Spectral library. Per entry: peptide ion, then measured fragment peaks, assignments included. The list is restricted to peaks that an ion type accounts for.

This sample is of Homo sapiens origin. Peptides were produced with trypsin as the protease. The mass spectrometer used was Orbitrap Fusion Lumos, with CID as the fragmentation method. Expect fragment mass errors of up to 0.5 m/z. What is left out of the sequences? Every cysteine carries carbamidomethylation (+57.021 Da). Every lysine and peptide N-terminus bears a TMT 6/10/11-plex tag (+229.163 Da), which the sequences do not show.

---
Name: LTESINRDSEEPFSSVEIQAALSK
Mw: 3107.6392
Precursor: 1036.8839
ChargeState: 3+
peaks:
  - [376.3, 14, "y(1)"]
  - [463.3, 31, "y(2)"]
  - [573.5, 10, "b(3)"]
  - [576.5, 23, "y(3)"]
  - [647.4, 48, "y(4)"]
  - [687.8, 22, "b(10)++"]
  - [718.6, 41, "y(5)"]
  - [752.6, 43, "b(11)++"]
  - [828.6, 9, "y(6)-H2O"]
  - [829.5, 14, "y(6)-NH3"]
  - [846.5, 44, "y(6)"]
  - [874.6, 20, "b(13)++"]
  - [909.0, 11, "b(14)-H2O++"]
  - [918.1, 25, "b(14)++"]
  - [952.6, 17, "b(15)-H2O++"]
  - [959.7, 33, "y(7)"]
  - [960.6, 10, "y(7) iso1"]
  - [961.6, 16, "b(15)++"]
  - [1002.2, 17, "b(16)-H2O++"]
  - [1011.1, 38, "b(16)++"]
  - [1075.7, 100, "b(17)++"]
  - [1088.7, 42, "y(8)"]
  - [1089.8, 9, "y(8) iso1"]
  - [1123.2, 11, "b(18)-H2O++"]
  - [1132.2, 71, "b(18)++"]
  - [1158.7, 14, "b(8)"]
  - [1168.5, 10, "y(19)++"]
  - [1187.7, 18, "y(9)"]
  - [1196.3, 94, "b(19)++"]
  - [1231.7, 72, "b(20)++"]
  - [1267.3, 80, "b(21)++"]
  - [1274.8, 16, "y(10)"]
  - [1323.9, 60, "b(22)++"]
  - [1367.4, 30, "b(23)++"]
  - [1374.8, 17, "b(10)"]
  - [1383.9, 23, "y(23)++"]
  - [1503.8, 28, "b(11)"]
  - [1605.9, 21, "y(13)"]
  - [1606.8, 11, "y(13) iso1"]
  - [1950.9, 15, "y(16)"]
Confidence: 99%